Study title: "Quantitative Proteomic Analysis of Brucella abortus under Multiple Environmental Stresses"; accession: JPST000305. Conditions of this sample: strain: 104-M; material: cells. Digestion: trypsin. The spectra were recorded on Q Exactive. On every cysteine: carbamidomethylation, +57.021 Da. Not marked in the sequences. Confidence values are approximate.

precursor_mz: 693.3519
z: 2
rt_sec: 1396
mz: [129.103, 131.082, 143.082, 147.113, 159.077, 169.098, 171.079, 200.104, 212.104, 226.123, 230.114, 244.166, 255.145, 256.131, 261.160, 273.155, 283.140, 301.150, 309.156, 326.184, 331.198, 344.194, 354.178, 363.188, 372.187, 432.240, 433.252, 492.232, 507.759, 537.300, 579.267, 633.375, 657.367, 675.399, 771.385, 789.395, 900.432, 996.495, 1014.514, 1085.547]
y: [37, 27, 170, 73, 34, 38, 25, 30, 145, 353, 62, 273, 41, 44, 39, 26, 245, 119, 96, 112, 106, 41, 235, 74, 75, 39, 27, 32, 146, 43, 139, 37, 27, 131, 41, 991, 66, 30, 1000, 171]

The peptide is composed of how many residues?
14 residues in total.

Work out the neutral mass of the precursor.
1384.689 Da, where the mass equals 2 times (m/z − 1.00728).

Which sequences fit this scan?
{"AAGTAPQPLSESEK": 0.99}

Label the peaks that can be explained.
129.10 is y1-H2O, 131.08 is internal GT-CO, 143.08 is b2, 147.11 is y1, 159.08 is internal GT, 169.10 is internal AP, 200.10 is b3, 212.10 is internal AGT-H2O, 230.11 is internal AGT, 273.16 is a4, 283.14 is b4-H2O, 301.15 is b4, 344.19 is a5, 354.18 is b5-H2O, 363.19 is y3, 372.19 is b5, 492.23 is y4, 507.76 is y9^2, 579.27 is y5, 771.39 is y7-H2O, 789.40 is y7, 900.43 is y8-NH3, 996.50 is y9-H2O, 1014.51 is y9, 1085.55 is y10

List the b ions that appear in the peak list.
b2, b3, b4 and b5.

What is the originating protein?
Cytochrome c-type biogenesis protein (ccmh, Q57ED0), residues 135 to 148.

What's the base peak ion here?
The identity of the m/z 1014.514 peak is y9: the last 9 residues (PQPLSESEK), charge 1+.

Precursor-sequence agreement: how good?
Error in ppm: +4.2 (calculated m/z 693.3490).